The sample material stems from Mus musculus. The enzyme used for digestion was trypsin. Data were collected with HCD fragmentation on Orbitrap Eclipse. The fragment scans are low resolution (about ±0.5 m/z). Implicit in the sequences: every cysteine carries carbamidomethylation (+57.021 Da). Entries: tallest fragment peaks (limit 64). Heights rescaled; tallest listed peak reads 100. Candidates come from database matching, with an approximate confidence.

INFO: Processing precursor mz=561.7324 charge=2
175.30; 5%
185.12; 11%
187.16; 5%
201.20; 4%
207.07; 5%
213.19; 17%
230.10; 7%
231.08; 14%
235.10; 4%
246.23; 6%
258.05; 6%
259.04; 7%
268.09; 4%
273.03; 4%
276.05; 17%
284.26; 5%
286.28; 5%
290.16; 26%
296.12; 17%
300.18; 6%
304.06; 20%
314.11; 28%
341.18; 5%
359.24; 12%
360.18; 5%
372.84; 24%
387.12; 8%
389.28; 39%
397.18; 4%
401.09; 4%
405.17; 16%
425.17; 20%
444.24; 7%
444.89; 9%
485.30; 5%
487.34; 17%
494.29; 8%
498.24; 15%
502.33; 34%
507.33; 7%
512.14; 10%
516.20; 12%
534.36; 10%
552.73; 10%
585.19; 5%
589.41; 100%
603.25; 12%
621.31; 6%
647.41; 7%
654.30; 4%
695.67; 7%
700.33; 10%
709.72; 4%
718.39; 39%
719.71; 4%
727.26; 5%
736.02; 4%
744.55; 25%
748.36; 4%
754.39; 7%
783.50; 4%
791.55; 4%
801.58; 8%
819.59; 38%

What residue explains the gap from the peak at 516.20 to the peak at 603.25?
Difference 87.05, in line with serine (S) (residue mass 87.03).

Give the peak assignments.
| m/z | ion |
|---|---|
| 185.12 | b2-18 |
| 290.16 | b3 |
| 304.06 | y2 |
| 359.24 | a4 |
| 387.12 | b4 |
| 405.17 | y3 |
| 498.24 | b5-18 |
| 502.33 | y4-18 |
| 516.20 | b5 |
| 552.73 | parent-18^2+ |
| 585.19 | b6-18 |
| 603.25 | b6 |
| 700.33 | b7-18 |
| 718.39 | b7 |
| 819.59 | b8 |

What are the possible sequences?
SDSPESDTER (98%)

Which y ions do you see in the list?
y2 and y3.

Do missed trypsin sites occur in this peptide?
Zero.

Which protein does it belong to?
Pre-mRNA-processing factor 40 homolog A (Prpf40a, Q9R1C7), residues 879 to 888.

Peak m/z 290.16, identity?
It is b3 at m/z 290.16: the first 3 residues (SDS), charge 1+.